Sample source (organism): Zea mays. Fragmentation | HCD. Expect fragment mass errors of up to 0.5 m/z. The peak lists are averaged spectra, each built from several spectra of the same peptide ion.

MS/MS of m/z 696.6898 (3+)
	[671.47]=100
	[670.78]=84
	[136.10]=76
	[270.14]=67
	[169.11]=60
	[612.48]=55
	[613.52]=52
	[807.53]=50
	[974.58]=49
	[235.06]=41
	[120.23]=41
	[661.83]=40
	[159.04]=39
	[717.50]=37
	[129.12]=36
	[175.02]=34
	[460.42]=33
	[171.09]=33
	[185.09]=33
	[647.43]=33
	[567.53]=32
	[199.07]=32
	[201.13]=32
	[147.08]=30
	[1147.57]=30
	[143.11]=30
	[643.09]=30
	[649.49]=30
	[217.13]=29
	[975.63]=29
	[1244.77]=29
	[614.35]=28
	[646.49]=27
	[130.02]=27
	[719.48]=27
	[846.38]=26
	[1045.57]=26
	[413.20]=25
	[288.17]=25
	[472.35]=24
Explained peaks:
y12++: 670.78
imm(Y): 136.10
b3-H2O: 270.14
y8: 974.58
imm(W): 159.04
y5: 717.50
y1: 175.02
y3: 460.42
b2-H2O: 171.09
b6: 649.49
y8 isotope: 975.63
y4: 646.49
y6: 846.38
y9: 1045.57
b3: 288.17
Likeliest peptide: STVYTPVPPTAGAEAWVWR 0.99
Mods: none | Chemical formula: C98H142N24O27 | Matched intensity: 39% | Stretches of unproven order: S1-V3, Y4-P6, P8-T10, G12-A13, V17-W18